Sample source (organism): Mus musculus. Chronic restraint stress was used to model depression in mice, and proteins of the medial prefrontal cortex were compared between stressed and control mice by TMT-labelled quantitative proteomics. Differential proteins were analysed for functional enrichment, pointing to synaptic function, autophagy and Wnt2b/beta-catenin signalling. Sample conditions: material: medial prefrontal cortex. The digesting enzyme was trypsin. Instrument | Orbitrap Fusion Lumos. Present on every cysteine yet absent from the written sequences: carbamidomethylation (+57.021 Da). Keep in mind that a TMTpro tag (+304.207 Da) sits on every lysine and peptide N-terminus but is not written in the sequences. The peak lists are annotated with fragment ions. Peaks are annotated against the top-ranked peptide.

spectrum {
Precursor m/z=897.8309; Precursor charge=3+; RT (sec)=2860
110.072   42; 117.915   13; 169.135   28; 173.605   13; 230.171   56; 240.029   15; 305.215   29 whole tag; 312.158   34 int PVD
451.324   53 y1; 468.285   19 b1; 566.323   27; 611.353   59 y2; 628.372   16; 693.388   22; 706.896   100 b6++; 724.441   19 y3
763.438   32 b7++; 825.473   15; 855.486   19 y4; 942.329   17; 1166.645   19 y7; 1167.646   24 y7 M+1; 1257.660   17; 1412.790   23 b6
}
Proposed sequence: YKYGYEIPVDMLCK (almost certain, 99%)
Elemental formula: C106[13C]21H198N20[15N]6O32S2
Calculated mass: 2690.4634 Da
Mass error: +2.8 ppm
Explained intensity: 61%
Bonds covered: 7 of 13
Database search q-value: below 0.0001
Protein's organism: Mus musculus
Precursor neutral mass: 2690.471 Da
Residues whose order the peaks leave open: K2-E6, P8-D10